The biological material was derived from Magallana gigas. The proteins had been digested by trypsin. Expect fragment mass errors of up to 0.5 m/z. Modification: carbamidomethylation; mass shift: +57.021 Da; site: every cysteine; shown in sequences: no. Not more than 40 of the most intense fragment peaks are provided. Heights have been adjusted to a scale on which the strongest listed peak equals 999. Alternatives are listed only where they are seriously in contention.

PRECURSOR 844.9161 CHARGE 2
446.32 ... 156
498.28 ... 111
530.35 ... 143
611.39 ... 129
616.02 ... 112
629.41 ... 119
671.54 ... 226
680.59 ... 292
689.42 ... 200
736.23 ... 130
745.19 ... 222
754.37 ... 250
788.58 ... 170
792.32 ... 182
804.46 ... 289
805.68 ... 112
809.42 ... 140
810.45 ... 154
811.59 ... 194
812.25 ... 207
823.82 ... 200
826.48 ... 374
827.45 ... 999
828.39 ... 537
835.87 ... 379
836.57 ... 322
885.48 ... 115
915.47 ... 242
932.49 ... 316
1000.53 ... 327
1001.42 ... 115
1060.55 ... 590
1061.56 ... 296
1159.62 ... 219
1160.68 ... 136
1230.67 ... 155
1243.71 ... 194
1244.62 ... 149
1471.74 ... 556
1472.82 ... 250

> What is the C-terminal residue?
Lysine [K].

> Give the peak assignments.
y4 446.32
b5 530.35
b6-H2O 611.39
y11^2 616.02
b6 629.41
y12^2 680.59
y6 689.42
y13^2 745.19
y14^2 788.58
y7 804.46
parent-H2O^2 835.87
b8 885.48
y8-NH3 915.47
y8 932.49
b9 1000.53
b9 iso1 1001.42
y9 1060.55
y9 iso1 1061.56
y10 1159.62
y10 iso1 1160.68
y11 1230.67
b11 1243.71
b11 iso1 1244.62
b13 1471.74
b13 iso1 1472.82

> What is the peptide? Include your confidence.
LSEEAVKQDQDLDAK
ID confidence: secure, 99%

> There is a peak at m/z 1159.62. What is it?
Ion y10 is the peak at m/z 1159.62: the last 10 residues (VKQDQDLDAK), charge 1+.

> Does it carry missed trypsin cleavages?
The chain stayed uncut after K7, which makes 1.

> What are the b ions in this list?
b5, b6, b8, b9, b11 and b13.